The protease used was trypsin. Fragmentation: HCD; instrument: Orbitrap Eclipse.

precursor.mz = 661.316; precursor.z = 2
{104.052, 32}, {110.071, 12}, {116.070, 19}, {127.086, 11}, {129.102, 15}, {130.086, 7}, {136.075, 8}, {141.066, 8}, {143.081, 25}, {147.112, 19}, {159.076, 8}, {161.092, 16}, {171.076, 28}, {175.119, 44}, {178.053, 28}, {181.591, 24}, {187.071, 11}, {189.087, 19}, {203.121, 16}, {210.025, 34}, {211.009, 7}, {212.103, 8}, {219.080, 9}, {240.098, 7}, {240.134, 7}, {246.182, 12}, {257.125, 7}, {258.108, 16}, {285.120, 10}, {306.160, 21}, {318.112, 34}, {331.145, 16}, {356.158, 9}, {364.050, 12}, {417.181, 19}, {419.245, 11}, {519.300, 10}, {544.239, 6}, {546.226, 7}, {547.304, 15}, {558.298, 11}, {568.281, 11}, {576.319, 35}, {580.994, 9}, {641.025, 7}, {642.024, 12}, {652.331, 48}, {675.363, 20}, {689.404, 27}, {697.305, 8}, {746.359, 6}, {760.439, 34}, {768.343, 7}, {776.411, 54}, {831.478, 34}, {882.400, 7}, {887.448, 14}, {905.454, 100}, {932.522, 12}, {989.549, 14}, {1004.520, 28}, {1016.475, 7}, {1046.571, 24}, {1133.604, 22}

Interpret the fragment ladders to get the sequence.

The precursor ion (m/z 661.316, charge 2+) has a neutral mass of 1320.617 Da.

Here is the y series, read from the C-terminus and starting from water plus a proton (19.018):
y1 175.119: +156.101 = R
y2 306.160: +131.041 = M
y3 419.245: +113.085 = L/I
y4 547.304: +128.059 = Q
y5 675.363: +128.059 = Q
y6 776.411: +101.048 = T
y7 905.454: +129.043 = E
y8 1004.520: +99.066 = V
Remaining mass between the last y ion and MH+: 317.10 = a gap (could be M + W, in either order)

b-ion ladder, read starting at the N-terminus, from a single proton (1.007):
b ion 187.071: +186.064 = a gap (could be W, or A + D, or E + G, in either order)
b ion 318.112: +131.041 = M
b ion 417.181: +99.069 = V
b ion 546.226: +129.045 = E
b ion 1016.475: +470.249 = a stretch that the mass alone does not identify
Gap between the last b ion and the whole peptide (MH+, less water): 287.14 = a gap (could be M + R, or T + W, in either order)

These singly charged ions give only part of the sequence: (186.064 Da)MVETQQLMR. I and L are not distinguished.

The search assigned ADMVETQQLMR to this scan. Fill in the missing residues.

The gap of 186.064 is AD, calculated 186.064.
Its calculated mass is 1320.617 Da, and the precursor gives 1320.617.

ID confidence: secure
Annotation:
mz,ion
104.052,Imm-M
159.076,a2
175.119,y1
187.071,b2
306.160,y2
318.112,b3
417.181,b4
419.245,y3
546.226,b5
547.304,y4
568.281,y9^2+
675.363,y5
776.411,y6
887.448,y7-H2O
905.454,y7
1004.520,y8
1016.475,b9
Probable co-eluting peptide: STSGGTAALGC(cam)LVK (2+, m/z 661.34): y1 147.112, b2 189.087, y2 246.182, y4 519.300, y5 576.319, y6 689.404, y7 760.439, y8 831.478, y9 932.522, y10 989.549, y11 1046.571, y12 1133.604